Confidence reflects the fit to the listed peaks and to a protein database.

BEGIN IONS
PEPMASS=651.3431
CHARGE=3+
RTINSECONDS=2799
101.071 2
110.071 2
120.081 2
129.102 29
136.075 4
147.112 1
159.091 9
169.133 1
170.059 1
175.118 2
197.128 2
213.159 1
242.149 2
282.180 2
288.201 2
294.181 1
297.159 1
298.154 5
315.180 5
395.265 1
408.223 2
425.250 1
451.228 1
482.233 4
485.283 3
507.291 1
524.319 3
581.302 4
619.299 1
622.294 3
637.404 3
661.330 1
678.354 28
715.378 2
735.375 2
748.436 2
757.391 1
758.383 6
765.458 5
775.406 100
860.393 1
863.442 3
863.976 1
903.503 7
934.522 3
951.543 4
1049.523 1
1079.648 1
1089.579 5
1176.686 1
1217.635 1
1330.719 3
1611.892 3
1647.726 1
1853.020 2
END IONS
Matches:
#1 KNS[Phospho]LVLQWKPPVYSGR (probable, 95%)
Modified residues: phosphorylation on S3
Formula: C87H139N24O25P
Precursor mass error: -0.3 ppm
Species: Mus musculus
Precursor neutral mass: 1951.007 Da
Fragment annotation: 175.118: y1 | 482.233: y4 | 581.302: y5 | 678.354: y6 | 775.406: y7 | 903.503: y8 | 1089.579: y9 | 1217.635: y10 | 1330.719: y11 | 622.294: b5 | 735.375: b6 | 863.442: b7 | 1049.523: b8 | 661.330: y6-NH3 | 757.391: y7-H2O | 758.383: y7-NH3 | 1611.892: y14-H3PO4 | 425.250: b4-H3PO4 | 524.319: b5-H3PO4 | 637.404: b6-H3PO4 | 765.458: b7-H3PO4 | 951.543: b8-H3PO4 | 1176.686: b10-H3PO4 | 169.133: PV-CO internal | 197.128: PV internal | 213.159: LV internal | 242.149: LQ internal | 294.181: PPV internal | 315.180: WK internal | 101.071: immonium Q | 136.075: immonium Y | 159.091: immonium W

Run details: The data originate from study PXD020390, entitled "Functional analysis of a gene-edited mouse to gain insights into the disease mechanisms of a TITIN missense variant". Sample organism: Mus musculus. Heart proteins fractionated into myofilament and cytoplasmic fractions; digestion on S-Trap 96-well plates following the manufacturer's protocol; LC-MS/MS on a Q Exactive. Experimental condition: material: heart. The digest was prepared with trypsin. MS used: Q Exactive.